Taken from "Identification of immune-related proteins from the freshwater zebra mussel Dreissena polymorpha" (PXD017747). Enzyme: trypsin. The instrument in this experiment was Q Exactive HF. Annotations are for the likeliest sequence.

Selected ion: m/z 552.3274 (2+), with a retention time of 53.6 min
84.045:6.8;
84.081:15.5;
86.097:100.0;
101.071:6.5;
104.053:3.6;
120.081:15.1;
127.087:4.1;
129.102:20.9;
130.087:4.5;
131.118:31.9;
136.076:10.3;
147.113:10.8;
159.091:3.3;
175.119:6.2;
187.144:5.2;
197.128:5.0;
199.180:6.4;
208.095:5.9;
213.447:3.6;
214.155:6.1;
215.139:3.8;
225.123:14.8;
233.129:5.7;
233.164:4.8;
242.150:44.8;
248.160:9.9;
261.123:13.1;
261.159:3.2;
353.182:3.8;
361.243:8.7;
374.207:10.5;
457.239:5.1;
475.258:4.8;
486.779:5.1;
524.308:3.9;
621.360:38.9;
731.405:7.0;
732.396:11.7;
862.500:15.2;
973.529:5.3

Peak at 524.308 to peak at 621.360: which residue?
Spacing 97.052 -> proline (P), residue mass 97.053.

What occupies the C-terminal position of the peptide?
It is lysine (K).

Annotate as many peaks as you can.
* 86.097 = imm. L/I
* 242.150 = b2
* 621.360 = y5
* 129.102 = y1-H2O
* 84.081 = imm. K-NH3
* 862.500 = y7
* 225.123 = b2-NH3
* 261.123 = internal-PY
* 732.396 = y6-NH3
* 147.113 = y1
* 374.207 = internal-PYL
* 136.076 = imm. Y
* 248.160 = y2
* 361.243 = y3
* 731.405 = y6-H2O
* 84.045 = imm. Q-NH3
* 101.071 = imm. Q
* 214.155 = a2
* 233.129 = internal-PY-CO
* 973.529 = y8-NH3
* 187.144 = internal-LT-CO
* 486.779 = y8-H2O^2
* 197.128 = internal-LT-H2O
* 475.258 = internal-PYLT
* 130.087 = y1-NH3
* 524.308 = y4
* 215.139 = internal-LT

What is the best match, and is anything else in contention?
LQIQPYLTK (99%)

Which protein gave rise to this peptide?
Calcium uniporter protein (DPMN_035706, A0A9D4RN81), residues 195 to 203.

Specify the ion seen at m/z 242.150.
The peak at m/z 242.150 is b2: the first 2 residues (LQ), charge 1+.